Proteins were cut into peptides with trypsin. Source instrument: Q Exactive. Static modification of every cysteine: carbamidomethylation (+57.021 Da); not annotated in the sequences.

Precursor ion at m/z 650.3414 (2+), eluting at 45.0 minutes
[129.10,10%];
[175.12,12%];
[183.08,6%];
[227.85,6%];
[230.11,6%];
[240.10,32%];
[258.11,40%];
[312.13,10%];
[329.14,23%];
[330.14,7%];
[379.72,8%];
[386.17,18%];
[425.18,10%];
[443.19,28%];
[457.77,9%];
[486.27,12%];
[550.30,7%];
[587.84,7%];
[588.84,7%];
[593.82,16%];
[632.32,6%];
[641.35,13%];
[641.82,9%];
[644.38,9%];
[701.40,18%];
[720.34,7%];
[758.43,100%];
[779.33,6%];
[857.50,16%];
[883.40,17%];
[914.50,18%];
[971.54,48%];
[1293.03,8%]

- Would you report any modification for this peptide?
  Yep: acetylation on the N-terminus.

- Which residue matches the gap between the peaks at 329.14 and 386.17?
  The gap comes to 57.03. The residue that fits is glycine (G), residue mass 57.02.

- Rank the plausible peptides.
  (+42.01)-ASGAGGVGGGGGGKIR (almost certain)

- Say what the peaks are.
  y1 = 175.12, b2-H2O = 183.08, a3 = 230.11, b3-H2O = 240.10, b3 = 258.11, b4 = 329.14, y9++ = 379.72, b5 = 386.17, b6-H2O = 425.18, b6 = 443.19, y11++ = 457.77, y12++ = 486.27, y14++ = 550.30, y15++ = 593.82, prec-NH3++ = 641.82, y7 = 644.38, y8 = 701.40, y9 = 758.43, y10 = 857.50, y12 = 971.54

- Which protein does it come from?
  Nuclear pore complex protein Nup153 (NUP153, P49790, Homo sapiens), residues 2 to 17.